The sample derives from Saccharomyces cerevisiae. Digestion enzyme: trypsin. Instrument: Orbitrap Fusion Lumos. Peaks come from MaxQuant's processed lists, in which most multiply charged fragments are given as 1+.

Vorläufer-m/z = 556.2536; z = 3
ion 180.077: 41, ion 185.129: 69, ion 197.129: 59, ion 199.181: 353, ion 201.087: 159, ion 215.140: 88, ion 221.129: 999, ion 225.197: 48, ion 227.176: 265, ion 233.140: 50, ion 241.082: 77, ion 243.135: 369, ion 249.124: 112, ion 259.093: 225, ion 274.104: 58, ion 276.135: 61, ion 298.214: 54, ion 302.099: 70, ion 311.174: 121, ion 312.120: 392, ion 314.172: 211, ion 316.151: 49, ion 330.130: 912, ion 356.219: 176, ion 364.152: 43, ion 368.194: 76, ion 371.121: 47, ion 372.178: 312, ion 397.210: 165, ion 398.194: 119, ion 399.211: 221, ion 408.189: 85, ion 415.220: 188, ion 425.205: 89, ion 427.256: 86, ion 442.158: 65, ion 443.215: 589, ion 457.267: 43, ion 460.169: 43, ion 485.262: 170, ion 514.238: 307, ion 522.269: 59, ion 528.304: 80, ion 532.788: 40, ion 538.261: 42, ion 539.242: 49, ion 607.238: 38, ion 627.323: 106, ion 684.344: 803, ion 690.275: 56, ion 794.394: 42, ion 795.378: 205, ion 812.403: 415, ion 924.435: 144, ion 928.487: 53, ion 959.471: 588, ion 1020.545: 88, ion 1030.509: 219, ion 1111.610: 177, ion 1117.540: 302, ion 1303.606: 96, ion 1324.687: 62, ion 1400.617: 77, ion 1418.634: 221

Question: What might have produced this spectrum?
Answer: TFDGESAFQGIDSHR
Confidence: almost certain
Other possibilities: none close

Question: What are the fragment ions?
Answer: 399.211 [y3]; 514.238 [y4]; 627.323 [y5]; 684.344 [y6]; 812.403 [y7]; 959.471 [y8]; 1030.509 [y9]; 1117.540 [y10]; 1303.606 [y12]; 1418.634 [y13]; 249.124 [b2]; 364.152 [b3]; 794.394 [y7-H2O]; 795.378 [y7-NH3]; 398.194 [y7-NH3 2+]; 1400.617 [y13-H2O]; 690.275 [b7-H2O]; 221.129 [a2]; 274.104 [int(GES)]; 276.135 [int(FQ)]; 302.099 [int(DGE)]; 316.151 [int(IDS)]

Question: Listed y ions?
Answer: y3, y4, y5, y6, y7, y8, y9, y10, y12 and y13.

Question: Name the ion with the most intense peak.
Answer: The signal at m/z 221.129 is annotated a2: the first 2 residues (TF), charge 1+, minus CO.

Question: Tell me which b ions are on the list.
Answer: b2 and b3.